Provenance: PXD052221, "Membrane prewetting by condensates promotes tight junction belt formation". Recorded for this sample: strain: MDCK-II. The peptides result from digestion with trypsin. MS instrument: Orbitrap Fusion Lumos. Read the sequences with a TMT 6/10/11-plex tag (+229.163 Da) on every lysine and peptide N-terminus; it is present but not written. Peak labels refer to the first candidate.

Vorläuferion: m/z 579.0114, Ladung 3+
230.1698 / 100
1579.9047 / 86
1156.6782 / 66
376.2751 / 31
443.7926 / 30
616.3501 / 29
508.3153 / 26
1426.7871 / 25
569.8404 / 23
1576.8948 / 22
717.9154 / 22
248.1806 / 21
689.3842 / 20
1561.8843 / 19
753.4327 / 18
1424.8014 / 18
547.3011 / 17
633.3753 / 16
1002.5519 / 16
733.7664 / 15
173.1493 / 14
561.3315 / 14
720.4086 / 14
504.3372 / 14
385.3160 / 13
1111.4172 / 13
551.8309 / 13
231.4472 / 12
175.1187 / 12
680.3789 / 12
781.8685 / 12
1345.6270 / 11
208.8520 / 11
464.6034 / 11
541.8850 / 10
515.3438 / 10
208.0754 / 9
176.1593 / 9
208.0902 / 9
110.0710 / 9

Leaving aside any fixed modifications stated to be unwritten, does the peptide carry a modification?
No, none to report.

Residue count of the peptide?
A total of 9 residues.

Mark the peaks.
y(1) at 376.28; y(2) at 504.34; y(3) at 633.38; y(4) at 720.41; y(8)++ at 717.92; b(4)++ at 443.79; b(5)++ at 508.32; b(6)++ at 551.83; b(7)++ at 616.35; b(8)++ at 680.38; whole tag at 230.17

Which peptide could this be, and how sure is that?
AKVEESEQK (high)

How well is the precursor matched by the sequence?
Expected m/z 579.0117; deviation -0.5 ppm.

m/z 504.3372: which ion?
m/z 504.3372 is identified as y(2), representing the last 2 residues (QK), charge 1+.

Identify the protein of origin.
Protein diaphanous homolog 2 (DIAPH2, A0A8I3Q012), residues 495 to 503; number of other genes with the same peptide: 1.

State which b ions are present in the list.
b4, b5, b6, b7 and b8.